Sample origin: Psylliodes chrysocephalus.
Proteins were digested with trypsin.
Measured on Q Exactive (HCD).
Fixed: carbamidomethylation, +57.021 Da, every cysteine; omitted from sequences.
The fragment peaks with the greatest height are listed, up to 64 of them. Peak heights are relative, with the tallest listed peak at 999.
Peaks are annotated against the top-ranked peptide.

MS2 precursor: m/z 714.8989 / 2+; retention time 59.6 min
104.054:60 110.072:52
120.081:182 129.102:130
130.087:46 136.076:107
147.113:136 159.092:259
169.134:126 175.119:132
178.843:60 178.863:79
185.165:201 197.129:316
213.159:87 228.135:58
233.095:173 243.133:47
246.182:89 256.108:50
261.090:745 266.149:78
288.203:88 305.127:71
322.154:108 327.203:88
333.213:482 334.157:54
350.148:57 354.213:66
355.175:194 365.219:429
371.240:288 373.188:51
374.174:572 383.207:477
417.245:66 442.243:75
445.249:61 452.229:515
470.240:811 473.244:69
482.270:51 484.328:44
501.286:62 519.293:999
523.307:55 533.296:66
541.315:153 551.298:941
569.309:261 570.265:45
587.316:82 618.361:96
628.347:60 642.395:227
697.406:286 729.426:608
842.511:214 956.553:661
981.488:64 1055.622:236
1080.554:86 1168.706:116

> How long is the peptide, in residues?
The peptide has 13 residues.

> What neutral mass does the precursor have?
It comes to 1427.783 Da, via (m/z − 1.00728) × 2.

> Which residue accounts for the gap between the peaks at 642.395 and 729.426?
Difference 87.031, in line with serine (S) (residue mass 87.032).

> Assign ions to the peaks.
y(1) +R: 175.119
y(3) +PV: 371.240
y(4) +I: 484.328
y(6) +GT: 642.395
y(7) +S: 729.426
y(7)^2+: 365.219
y(8) +L: 842.511
y(9) +N: 956.553
y(10) +V: 1055.622
y(11) +L: 1168.706
b(2) +ME: 261.090
b(3) +L: 374.174
b(4) +V: 473.244
y(3)-NH3: 354.213
b(5)-NH3: 570.265
a(2): 233.095
a(4): 445.249
int LVN: 327.203
imm. M: 104.054

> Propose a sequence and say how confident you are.
MELVNLSGTIPVR
Confidence in the match: 99%

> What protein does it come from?
Tumor susceptibility gene 101 protein (PSYICH_LOCUS13894, A0A9P0DA44), residues 49 to 61.

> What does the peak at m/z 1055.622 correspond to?
The peak at m/z 1055.622 is y(10): the last 10 residues (VNLSGTIPVR), charge 1+.